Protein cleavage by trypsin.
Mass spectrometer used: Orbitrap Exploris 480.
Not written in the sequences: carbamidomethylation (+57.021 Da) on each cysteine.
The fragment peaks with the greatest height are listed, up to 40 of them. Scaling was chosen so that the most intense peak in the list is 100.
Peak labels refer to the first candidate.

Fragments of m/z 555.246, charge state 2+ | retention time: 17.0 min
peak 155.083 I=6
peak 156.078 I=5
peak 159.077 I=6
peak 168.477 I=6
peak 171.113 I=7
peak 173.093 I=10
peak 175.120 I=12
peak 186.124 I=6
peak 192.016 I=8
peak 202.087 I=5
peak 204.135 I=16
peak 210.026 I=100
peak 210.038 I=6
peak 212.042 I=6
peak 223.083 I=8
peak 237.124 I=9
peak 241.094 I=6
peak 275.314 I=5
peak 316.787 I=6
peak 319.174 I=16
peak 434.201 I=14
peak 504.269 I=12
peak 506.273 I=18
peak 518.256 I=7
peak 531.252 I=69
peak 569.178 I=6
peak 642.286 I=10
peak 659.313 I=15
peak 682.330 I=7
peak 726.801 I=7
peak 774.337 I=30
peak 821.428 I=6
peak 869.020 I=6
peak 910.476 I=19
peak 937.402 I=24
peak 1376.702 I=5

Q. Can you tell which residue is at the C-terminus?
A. R, arginine.

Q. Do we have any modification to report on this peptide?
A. Yes. Present: deamidation on N7.

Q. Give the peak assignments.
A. 155.083 -> b(2)-H2O | 173.093 -> b(2) | 175.120 -> y(1) | 319.174 -> y(3) | 434.201 -> y(4) | 531.252 -> y(5) | 642.286 -> y(6)-NH3 | 659.313 -> y(6) | 774.337 -> y(7) | 937.402 -> y(8)

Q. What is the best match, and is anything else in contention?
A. ATYDQPN[+0.9840]GSR [near certain, 99%]

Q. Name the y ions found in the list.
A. y1, y3, y4, y5, y6, y7 and y8.

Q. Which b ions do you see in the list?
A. b2.